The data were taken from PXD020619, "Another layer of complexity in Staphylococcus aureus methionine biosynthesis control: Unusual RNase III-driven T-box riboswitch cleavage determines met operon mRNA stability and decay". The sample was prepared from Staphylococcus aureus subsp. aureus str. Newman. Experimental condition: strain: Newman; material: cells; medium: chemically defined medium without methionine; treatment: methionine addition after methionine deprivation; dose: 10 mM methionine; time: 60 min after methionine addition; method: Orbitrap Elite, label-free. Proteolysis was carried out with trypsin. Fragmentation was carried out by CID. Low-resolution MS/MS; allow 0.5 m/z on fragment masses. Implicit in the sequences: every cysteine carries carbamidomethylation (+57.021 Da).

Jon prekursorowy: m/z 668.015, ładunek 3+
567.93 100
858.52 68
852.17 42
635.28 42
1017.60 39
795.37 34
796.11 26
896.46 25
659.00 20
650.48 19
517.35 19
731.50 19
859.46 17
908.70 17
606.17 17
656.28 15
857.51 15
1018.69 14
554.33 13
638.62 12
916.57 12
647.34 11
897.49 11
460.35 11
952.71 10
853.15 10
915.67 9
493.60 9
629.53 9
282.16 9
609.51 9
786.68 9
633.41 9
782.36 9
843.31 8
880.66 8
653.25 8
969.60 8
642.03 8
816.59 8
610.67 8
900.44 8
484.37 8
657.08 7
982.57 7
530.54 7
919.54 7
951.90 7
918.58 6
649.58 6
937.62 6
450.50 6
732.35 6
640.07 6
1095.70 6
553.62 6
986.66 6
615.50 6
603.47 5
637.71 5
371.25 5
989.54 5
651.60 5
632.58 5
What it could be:
  VSILKDEIAHNDLSYER (99%)
Mods: none
Elemental formula: C87H140N24O30
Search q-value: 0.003
Precursor neutral mass: 2001.023 Da
Order not fixed by the main ion series: I8-A9, D12-L13, S14-R17
Fragment annotation:
m/z 282.16: b(3)-H2O
m/z 517.35: y(8) 2+
m/z 554.33: y(4)
m/z 606.17: y(15) 3+
m/z 609.51: y(10) 2+
m/z 635.28: y(16) 3+
m/z 656.28: b(6)
m/z 731.50: y(12) 2+
m/z 782.36: y(6)
m/z 795.37: y(13) 2+
m/z 852.17: y(14) 2+
m/z 896.46: y(7)
m/z 897.49: y(7) 13C
m/z 908.70: y(15) 2+
m/z 969.60: b(9)